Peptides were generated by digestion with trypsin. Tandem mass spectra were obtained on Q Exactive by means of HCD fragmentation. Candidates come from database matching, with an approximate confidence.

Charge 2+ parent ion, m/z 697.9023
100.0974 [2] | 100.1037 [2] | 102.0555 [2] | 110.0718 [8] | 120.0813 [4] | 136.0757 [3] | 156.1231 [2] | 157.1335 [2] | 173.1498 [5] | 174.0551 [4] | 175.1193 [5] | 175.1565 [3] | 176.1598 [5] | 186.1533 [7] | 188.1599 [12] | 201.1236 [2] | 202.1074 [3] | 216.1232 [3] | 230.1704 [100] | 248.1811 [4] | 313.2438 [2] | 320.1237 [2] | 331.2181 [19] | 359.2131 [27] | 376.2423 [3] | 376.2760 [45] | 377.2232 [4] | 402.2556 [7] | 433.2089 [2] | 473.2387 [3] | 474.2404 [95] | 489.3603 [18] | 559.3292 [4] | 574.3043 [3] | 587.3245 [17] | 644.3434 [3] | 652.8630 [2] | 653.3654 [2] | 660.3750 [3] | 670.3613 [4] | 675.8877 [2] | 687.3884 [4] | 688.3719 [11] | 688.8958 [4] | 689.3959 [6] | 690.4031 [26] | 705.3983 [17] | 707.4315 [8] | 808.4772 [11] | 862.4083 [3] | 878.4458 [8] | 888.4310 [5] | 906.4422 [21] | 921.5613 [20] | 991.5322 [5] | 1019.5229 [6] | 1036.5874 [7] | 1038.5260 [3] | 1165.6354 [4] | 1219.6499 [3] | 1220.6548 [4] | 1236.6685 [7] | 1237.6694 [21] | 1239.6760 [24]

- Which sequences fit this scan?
  * [TMT6plex]-EDLTW[Dioxidation]LK[TMT6plex]	90%

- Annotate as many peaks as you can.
  102.0555 imm E | 230.1704 cleaved tag | 320.1237 int. TW[Dioxidation] | 331.2181 a1 | 359.2131 b1 | 376.2760 y1 | 433.2089 int. LTW[Dioxidation] | 474.2404 b2 | 489.3603 y2 | 559.3292 a3 | 587.3245 b3 | 660.3750 a4 | 670.3613 b4-H2O | 688.3719 b4 | 688.8958 precursor-H2O++ | 690.4031 y3-NH3 | 707.4315 y3 | 808.4772 y4 | 878.4458 a5 | 888.4310 b5-H2O | 906.4422 b5 | 921.5613 y5 | 991.5322 a6 | 1019.5229 b6 | 1036.5874 y6

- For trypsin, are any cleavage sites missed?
  No.

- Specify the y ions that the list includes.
  y1, y2, y3, y4, y5 and y6.